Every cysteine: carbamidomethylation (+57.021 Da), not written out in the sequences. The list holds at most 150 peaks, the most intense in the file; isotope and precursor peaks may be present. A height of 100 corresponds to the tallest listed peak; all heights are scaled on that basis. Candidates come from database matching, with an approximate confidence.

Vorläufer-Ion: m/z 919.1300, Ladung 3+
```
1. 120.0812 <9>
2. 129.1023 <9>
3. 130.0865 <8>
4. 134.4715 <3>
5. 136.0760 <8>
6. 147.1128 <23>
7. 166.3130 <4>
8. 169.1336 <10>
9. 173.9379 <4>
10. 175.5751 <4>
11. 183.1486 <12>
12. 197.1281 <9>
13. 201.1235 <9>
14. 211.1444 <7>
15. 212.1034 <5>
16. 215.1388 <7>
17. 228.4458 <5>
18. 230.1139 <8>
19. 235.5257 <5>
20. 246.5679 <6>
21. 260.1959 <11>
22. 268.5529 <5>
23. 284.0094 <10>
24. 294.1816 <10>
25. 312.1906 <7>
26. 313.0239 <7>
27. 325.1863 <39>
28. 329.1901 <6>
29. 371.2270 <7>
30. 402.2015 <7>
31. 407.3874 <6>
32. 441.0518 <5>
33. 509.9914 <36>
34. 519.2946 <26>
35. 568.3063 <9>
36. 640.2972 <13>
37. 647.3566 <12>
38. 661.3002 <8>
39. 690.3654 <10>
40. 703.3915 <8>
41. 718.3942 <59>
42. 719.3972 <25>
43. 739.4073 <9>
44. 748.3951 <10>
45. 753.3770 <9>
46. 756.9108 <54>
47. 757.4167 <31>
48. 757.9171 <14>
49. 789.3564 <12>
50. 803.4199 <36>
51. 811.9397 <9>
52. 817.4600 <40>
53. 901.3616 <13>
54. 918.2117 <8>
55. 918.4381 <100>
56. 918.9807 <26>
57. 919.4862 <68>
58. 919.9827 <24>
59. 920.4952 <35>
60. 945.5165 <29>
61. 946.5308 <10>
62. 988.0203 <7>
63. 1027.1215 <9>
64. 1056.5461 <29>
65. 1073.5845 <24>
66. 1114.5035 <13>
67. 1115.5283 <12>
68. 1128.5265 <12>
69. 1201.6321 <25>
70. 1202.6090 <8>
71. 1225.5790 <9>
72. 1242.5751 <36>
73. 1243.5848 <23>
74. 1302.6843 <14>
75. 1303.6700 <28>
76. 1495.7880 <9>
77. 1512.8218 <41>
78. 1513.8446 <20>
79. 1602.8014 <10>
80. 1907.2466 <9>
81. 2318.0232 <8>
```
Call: NPSTNFQEPVQPLTQQQVAQMQLK isolated at M+1, 0.65 / NPSTNFQEPVQ(+0.98)PLTQQQVAQMQLK, 0.25
The extra dalton could be deamidation or an isotope peak.
Protein: Spermidine synthase (SRM, P19623)
Location: 254-277
Taxon: Homo sapiens
Annotated peaks (top candidate):
120.0812  imm(F)
129.1023  y1-H2O+
130.0865  y1-NH3+
147.1128  y1+
169.1336  PV-CO internal
183.1486  PL-CO internal
197.1281  PV internal
211.1444  PL internal
212.1034  b2+
215.1388  LT internal
230.1139  TQ internal
260.1959  y2+
294.1816  PLT-H2O internal
312.1906  PLT internal
325.1863  PVQ internal
371.2270  y3-NH3+
519.2946  y4+
568.3063  PLTQQ internal
647.3566  y5+
661.3002  b6+
718.3942  y6+
719.3972  y6+ iso1
748.3951  y13-NH3++
756.9108  y13++
757.4167  y13++ iso1
757.9171  y13++ iso2
789.3564  b7+
811.9397  y14-H2O++
817.4600  y7+
901.3616  b8-NH3+
945.5165  y8+
1056.5461  y9-NH3+
1073.5845  y9+
1114.5035  b10+
1201.6321  y10+
1242.5751  b11+
1243.5848  b11+ iso1
1302.6843  y11+
1495.7880  y13-NH3+
1512.8218  y13+

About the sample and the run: The analysed material came from Homo sapiens. For digestion, trypsin was used. Fragmentation by HCD.